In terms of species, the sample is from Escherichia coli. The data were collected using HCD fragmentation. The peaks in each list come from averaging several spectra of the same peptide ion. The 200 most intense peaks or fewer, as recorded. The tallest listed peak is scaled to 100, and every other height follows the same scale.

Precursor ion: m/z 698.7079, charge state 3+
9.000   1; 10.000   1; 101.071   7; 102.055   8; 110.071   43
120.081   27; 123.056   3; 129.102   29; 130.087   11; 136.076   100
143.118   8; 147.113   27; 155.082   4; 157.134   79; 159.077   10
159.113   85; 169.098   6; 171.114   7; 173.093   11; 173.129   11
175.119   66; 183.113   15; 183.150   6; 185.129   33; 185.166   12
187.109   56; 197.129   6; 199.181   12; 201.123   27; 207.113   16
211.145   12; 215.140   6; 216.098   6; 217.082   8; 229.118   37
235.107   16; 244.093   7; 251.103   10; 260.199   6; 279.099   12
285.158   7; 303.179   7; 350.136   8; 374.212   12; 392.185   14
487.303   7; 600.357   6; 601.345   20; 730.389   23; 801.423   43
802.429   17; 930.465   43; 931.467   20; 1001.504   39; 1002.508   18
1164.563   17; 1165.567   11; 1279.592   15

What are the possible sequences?
YLLRRIDYAEAENLAQR (99%)

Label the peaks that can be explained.
- 175.119: y1+
- 303.179: y2+
- 374.212: y3+
- 487.303: y4+
- 601.345: y5+
- 730.389: y6+
- 801.423: y7+
- 930.465: y8+
- 1001.504: y9+
- 1164.563: y10+
- 1279.592: y11+
- 350.136: int(DYA)
- 392.185: int(IDY)
- 101.071: Imm-Q
- 102.055: Imm-E
- 136.076: Imm-Y
- 802.429: y7+ M+1
- 931.467: y8+ M+1
- 1002.508: y9+ M+1
- 1165.567: y10+ M+1

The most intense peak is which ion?
The peak at m/z 136.076 is Imm-Y: the immonium ion of tyrosine.

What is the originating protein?
Phosphoenolpyruvate-dependent phosphotransferase system (ptsP, P37177), residues 701 to 717.

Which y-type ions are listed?
y1, y2, y3, y4, y5, y6, y7, y8, y9, y10 and y11.

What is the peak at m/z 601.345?
m/z 601.345: y5+, the last 5 residues (NLAQR), charge 1+.